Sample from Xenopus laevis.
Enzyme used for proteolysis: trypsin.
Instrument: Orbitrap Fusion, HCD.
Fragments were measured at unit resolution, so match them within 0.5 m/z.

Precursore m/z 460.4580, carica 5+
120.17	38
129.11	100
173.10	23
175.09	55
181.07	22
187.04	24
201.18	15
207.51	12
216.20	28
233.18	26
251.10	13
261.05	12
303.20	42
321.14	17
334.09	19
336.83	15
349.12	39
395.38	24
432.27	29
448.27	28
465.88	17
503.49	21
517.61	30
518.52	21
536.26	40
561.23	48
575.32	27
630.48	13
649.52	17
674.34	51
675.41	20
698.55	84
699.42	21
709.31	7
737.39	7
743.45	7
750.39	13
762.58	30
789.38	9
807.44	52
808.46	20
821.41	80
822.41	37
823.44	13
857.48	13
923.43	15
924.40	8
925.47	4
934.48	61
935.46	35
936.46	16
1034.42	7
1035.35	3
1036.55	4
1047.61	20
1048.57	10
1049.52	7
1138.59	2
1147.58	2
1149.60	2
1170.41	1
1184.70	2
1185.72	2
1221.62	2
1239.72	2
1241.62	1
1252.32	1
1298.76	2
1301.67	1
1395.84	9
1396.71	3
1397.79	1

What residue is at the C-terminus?
That is arginine (R).

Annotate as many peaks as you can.
175.09 = y1 | 303.20 = y2 | 432.27 = y3 | 561.23 = y4 | 674.34 = y5 | 821.41 = y6 | 934.48 = y7 | 1047.61 = y8 | 1184.70 = y9 | 1241.62 = y10 | 1298.76 = y11 | 1395.84 = y12 | 698.55 = y12^2 | 465.88 = y12^3 | 762.58 = y13^2 | 201.18 = b2 | 173.10 = a2 | 120.17 = immonium F | 675.41 = y5+i | 822.41 = y6+i | 935.46 = y7+i | 1048.57 = y8+i | 1396.71 = y12+i

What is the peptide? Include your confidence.
ISQGEFLKPGGHILFLEEKR
Estimated probability: 99%
Other contenders: nothing close

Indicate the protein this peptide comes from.
GB1/RHD3-type G domain-containing protein (Q6DCG7), residues 422 to 441.

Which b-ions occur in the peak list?
b2.